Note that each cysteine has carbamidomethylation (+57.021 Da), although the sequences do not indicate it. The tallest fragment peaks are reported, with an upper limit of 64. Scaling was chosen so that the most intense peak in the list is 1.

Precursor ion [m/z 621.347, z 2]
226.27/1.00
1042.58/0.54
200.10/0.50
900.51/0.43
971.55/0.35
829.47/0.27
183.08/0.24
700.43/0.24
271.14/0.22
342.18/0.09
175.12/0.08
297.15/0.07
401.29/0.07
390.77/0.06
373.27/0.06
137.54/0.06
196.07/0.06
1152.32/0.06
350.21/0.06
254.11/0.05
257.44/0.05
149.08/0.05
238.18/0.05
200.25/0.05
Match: AQAAAEAEVLIR, 99%
Modified residues: none; Chemical formula: C53H92N16O18; Calculated mass: 1240.6776 Da; Backbone bonds with an ion: 7 of 11; Source protein: Glutamyl-tRNA reductase (HemA, Q9FPR7); Species: Chlamydomonas reinhardtii; Precursor neutral mass: 1240.679 Da
Peak identities: y1 (175.12), y3 (401.29), y6 (700.43), y7 (829.47), y8 (900.51), y9 (971.55), y10 (1042.58), b2 (200.10), b3 (271.14), b4 (342.18), b2-NH3 (183.08), b3-NH3 (254.11)

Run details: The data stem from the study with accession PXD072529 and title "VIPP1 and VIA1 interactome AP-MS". Species in the dataset: Synechocystis sp. PCC 6803 and Chlamydomonas reinhardtii. Conditions of this sample: extract: co-immunoprecipitation eluate, in-gel trypsin digest. The digestion used trypsin. Fragmented using HCD.